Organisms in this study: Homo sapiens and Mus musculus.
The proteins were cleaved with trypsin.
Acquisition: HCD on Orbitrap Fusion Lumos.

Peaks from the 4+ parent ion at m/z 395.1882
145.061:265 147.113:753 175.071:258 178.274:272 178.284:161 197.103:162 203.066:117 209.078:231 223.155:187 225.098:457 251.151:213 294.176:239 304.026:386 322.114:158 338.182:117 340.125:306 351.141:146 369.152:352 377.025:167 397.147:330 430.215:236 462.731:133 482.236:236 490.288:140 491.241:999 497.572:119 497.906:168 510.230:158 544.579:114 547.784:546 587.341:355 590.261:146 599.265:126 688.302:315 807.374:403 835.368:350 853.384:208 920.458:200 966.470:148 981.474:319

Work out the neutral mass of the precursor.
By the relation M = (m/z − 1.00728) × 4, M is 1576.724 Da.

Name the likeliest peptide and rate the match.
SGDSHLGGGSREGSFK
ID confidence: 99%

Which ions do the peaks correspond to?
b(2) (145.061), y(1) (147.113), int(DSH-H2O) (322.114), int(SHL) (338.182), int(DSH) (340.125), int(GDSH) (397.147), y(9)++ (462.731), y(10)-H2O++ (482.236), y(10)++ (491.241), y(15)+++ (497.572), y(15)+++ 13C (497.906), y(11)++ (547.784), b(13)-H2O++ (590.261), b(13)++ (599.265), y(10) (981.474)

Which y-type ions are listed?
y1, y9, y10, y11 and y15.

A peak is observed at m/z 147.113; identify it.
The identity of the m/z 147.113 peak is y(1): the last residue (K), charge 1+.